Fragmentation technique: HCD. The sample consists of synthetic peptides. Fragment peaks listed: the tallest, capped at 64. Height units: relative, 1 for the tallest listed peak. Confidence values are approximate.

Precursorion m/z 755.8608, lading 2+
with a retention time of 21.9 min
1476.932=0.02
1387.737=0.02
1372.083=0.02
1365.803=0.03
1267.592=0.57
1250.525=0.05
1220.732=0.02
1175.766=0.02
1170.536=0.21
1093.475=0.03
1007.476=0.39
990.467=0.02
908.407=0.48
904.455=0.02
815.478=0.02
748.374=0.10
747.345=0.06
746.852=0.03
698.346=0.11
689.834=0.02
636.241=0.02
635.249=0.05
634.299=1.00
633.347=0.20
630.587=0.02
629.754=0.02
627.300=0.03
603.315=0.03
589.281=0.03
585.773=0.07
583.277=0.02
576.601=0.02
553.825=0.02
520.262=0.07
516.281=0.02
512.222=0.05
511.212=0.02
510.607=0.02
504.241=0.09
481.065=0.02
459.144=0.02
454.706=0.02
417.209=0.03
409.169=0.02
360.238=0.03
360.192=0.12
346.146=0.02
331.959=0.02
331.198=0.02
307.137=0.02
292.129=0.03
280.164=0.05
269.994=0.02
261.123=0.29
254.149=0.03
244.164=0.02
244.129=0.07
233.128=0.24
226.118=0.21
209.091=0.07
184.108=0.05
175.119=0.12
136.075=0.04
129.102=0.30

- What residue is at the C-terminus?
  R = arginine.

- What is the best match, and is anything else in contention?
  DKPYVC[Carbamidomethyl]DIC[Carbamidomethyl]GKR, 0.99

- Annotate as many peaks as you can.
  {"175.119": "y1", "360.238": "y3", "520.262": "y4", "633.347": "y5", "748.374": "y6", "908.407": "y7", "454.706": "y7 2+", "1007.476": "y8", "1170.536": "y9", "585.773": "y9 2+", "1267.592": "y10", "634.299": "y10 2+", "698.346": "y11 2+", "244.129": "b2", "504.241": "b4", "603.315": "b5", "689.834": "y11-NH3 2+", "226.118": "b2-H2O", "746.852": "precursor-H2O 2+", "747.345": "precursor-NH3 2+", "233.128": "int PY-CO", "261.123": "int PY", "360.192": "int PYV", "635.249": "int PYVC[Carbamidomethyl]D", "136.075": "imm Y"}

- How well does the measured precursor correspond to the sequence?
  Error in ppm: +0.2 (calculated m/z 755.8607).